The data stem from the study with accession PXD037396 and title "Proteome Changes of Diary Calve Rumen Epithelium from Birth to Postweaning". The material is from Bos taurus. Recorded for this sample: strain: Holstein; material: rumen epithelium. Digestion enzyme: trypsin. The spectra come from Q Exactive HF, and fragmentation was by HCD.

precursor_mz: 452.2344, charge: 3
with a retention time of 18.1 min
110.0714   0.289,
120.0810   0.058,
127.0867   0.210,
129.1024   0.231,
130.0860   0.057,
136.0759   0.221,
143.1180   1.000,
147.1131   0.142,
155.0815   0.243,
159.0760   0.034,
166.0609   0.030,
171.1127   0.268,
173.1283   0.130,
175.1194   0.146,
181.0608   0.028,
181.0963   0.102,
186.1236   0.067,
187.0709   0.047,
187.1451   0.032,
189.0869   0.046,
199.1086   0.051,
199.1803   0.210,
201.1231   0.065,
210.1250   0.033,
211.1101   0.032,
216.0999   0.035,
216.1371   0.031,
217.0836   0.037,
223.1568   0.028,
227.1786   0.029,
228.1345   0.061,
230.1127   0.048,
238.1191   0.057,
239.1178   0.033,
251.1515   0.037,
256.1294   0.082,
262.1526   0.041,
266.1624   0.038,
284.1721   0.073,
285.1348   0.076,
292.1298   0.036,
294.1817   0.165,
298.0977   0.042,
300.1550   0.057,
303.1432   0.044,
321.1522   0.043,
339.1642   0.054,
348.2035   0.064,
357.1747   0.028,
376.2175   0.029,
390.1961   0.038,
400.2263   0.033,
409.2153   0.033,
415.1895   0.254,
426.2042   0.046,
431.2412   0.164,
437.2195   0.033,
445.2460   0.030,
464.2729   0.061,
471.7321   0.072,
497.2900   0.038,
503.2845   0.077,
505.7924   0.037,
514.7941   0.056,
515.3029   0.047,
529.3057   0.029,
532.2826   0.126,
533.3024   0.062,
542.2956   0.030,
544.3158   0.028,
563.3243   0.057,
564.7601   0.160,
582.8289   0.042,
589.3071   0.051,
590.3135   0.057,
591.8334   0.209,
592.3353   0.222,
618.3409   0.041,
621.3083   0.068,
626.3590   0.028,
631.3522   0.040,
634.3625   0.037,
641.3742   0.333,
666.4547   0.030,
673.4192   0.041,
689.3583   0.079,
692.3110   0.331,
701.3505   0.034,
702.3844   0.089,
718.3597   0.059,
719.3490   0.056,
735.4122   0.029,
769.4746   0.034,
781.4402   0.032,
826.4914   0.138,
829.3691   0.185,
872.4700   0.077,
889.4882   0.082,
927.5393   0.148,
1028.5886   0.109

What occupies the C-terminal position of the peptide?
Arginine, written R.

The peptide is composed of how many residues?
A total of 12 residues.

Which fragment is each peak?
175.1194 y1 +R
532.2826 y5
692.3110 y6 +C(+57.02)
829.3691 y7 +H
415.1895 y7^2+
471.7321 y8^2+ +I
564.7601 y10^2+ +GE
621.3083 y11^2+ +L
227.1786 b2 +LL
199.1803 a2
300.1550 int(LGE)
110.0714 imm. H

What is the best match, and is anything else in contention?
* LLGEIHC(+57.02)GSNVR - 0.99
Probable co-eluting peptide: GIGPTTGKPLHFK [z=3] - y1 147.1131, b2 171.1127, b3 228.1345, y2 294.1817, y3 431.2412, y5 641.3742, y6 769.4746, y7 826.4914, y8 927.5393, y9 1028.5886